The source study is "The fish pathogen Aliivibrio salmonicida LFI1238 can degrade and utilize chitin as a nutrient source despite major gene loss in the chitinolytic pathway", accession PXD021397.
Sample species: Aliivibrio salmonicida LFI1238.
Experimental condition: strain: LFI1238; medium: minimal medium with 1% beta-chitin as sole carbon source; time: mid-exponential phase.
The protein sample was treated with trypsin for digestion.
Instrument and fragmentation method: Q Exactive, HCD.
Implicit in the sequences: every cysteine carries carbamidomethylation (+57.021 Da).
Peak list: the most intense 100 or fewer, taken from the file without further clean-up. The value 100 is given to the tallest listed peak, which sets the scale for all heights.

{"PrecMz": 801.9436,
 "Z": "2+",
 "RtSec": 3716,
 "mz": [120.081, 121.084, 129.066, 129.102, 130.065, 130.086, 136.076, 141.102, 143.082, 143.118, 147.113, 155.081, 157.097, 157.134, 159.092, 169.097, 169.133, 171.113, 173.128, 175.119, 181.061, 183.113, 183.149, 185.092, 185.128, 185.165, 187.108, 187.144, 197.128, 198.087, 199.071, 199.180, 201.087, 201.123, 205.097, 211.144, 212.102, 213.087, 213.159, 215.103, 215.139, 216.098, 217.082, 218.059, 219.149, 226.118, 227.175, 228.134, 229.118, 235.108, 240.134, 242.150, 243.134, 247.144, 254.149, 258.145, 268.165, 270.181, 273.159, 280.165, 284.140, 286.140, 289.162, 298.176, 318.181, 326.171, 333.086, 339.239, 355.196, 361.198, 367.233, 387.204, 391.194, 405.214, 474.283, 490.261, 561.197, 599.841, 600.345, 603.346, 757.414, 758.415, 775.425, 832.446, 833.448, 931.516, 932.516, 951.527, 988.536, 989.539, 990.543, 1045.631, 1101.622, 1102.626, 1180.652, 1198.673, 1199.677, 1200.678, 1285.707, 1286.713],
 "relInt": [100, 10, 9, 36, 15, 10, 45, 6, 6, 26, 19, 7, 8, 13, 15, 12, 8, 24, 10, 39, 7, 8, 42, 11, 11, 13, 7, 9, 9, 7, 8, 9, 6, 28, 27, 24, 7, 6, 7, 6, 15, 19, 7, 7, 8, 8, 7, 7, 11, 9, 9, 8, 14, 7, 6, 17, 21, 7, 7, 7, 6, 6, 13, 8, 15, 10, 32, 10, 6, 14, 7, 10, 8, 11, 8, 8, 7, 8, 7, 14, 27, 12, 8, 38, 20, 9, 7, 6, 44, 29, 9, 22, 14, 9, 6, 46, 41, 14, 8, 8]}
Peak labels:
y1 +R 175.119
y2 +W 361.198
y3 +I 474.283
y5 +W[+15.9949]V 775.425
y6 +G 832.446
y7 +V 931.516
y8 +G 988.536
y9 +L 1101.622
y10 +P 1198.673
y10^2 599.841
y11 +S 1285.707
b2 +FG 205.097
b3 +L 318.181
b4 +S 405.214
b4-H2O 387.204
internal GLS-H2O 240.134
internal GLS 258.145
internal PLG 268.165
internal LGV 270.181
internal LSP-H2O 280.165
internal LSP 298.176
internal GLSP 355.196
internal PLGV 367.233
F immonium 120.081
W immonium 159.092
F immonium 13C 121.084
y10^2 13C 600.345
y6 13C 833.448
y7 13C 932.516
y8 13C 989.539
y8 13C2 990.543
y9 13C 1102.626
y10 13C 1199.677
y10 13C2 1200.678
y11 13C 1286.713
Peptide matches:
  FGLSPLGVGW[+15.9949]VIWR, likely